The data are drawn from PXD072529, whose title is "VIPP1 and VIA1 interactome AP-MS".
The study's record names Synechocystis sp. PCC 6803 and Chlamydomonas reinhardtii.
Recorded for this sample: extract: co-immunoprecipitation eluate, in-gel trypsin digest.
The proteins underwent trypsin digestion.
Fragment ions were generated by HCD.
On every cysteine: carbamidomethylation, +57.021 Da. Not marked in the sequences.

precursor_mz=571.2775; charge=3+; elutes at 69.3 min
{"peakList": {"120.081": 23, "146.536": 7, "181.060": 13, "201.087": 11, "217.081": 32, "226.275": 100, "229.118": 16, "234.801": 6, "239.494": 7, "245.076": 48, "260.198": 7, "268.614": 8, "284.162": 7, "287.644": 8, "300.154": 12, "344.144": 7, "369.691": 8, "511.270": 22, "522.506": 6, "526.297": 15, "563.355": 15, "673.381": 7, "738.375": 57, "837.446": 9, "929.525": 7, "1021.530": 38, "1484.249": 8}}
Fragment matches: imm(F) (120.08), int. EA (201.09), a2 (217.08), int. EV (229.12), b2 (245.08), y2 (260.20), int. PSV (284.16), int. VEA (300.15), b3 (344.14), y6^2+ (369.69), y9^2+ (511.27), y4 (526.30), y6 (738.38), y7 (837.45), y9 (1021.53)
Proposed peptides:
  DEVEAFPSVPDHEIK 99%
Chemical formula: C76H114N18O27
Calculated monoisotopic mass: 1710.8101 Da
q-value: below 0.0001
Source protein: WD40 repeat-containing protein SMU1 (CHLRE_01g020400v5, A8HPU4)
Residues: 196-210
Protein's organism: Chlamydomonas reinhardtii
Measured neutral mass: 1710.811 Da